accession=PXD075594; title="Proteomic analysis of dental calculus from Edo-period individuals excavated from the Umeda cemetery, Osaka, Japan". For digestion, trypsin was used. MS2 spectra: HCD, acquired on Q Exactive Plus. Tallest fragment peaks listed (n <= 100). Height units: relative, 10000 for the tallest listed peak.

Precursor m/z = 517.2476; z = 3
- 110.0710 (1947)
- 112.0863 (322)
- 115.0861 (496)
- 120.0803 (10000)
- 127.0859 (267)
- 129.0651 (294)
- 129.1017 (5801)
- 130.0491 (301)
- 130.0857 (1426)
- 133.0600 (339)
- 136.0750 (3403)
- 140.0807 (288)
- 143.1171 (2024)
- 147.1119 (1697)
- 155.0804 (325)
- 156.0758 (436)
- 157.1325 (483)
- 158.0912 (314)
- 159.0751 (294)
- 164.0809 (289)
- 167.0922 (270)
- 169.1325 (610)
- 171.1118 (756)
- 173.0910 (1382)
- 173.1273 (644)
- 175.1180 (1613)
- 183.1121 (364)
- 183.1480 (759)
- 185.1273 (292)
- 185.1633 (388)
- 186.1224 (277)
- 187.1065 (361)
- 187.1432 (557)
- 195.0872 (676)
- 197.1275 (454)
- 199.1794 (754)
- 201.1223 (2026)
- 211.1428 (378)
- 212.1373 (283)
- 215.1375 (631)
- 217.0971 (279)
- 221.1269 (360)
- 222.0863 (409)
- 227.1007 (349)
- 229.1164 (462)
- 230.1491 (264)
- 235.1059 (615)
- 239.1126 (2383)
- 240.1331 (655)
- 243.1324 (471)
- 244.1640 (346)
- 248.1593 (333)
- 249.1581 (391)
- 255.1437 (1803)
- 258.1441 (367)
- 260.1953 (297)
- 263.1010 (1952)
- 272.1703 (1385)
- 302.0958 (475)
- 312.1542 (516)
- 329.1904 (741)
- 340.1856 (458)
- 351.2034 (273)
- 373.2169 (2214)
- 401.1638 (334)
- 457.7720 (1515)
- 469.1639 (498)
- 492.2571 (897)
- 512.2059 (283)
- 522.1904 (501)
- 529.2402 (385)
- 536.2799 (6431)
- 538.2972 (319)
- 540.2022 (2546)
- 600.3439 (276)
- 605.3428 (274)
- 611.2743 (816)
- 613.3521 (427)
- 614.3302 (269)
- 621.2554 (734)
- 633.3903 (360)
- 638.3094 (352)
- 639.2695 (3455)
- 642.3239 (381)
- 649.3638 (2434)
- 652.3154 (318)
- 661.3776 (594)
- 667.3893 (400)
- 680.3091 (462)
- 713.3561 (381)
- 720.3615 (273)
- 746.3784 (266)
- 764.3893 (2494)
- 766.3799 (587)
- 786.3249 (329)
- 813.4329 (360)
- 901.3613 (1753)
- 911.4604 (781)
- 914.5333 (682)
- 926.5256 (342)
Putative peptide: THN[+0.9840]DAVFDIYTPR
Reliability: almost certain
Modified residues: deamidation on N3
Formula: C69H100N18O23
Monoisotopic mass: 1548.7209 Da
Bond coverage: 10 of 12
Precursor neutral mass: 1548.721 Da
Fragment annotation: {"110.0710": "immonium H", "112.0863": "immonium R-17", "120.0803": "immonium F", "136.0750": "immonium Y", "143.1171": "int. AV-28", "158.0912": "y(1)-17", "171.1118": "int. AV", "175.1180": "y(1)", "201.1223": "int. DI-28", "229.1164": "int. DI", "235.1059": "int. FD-28", "239.1126": "b(2)", "255.1437": "y(2)-17", "263.1010": "int. FD", "272.1703": "y(2)", "302.0958": "int. N[+0.9840]DA", "373.2169": "y(3)", "401.1638": "int. N[+0.9840]DAV", "469.1639": "b(4)", "512.2059": "a(5)", "522.1904": "b(5)-18", "536.2799": "y(4)", "540.2022": "b(5)", "611.2743": "a(6)", "621.2554": "b(6)-18", "639.2695": "b(6)", "649.3638": "y(5)", "746.3784": "y(6)-18", "764.3893": "y(6)", "901.3613": "b(8)", "911.4604": "y(7)"}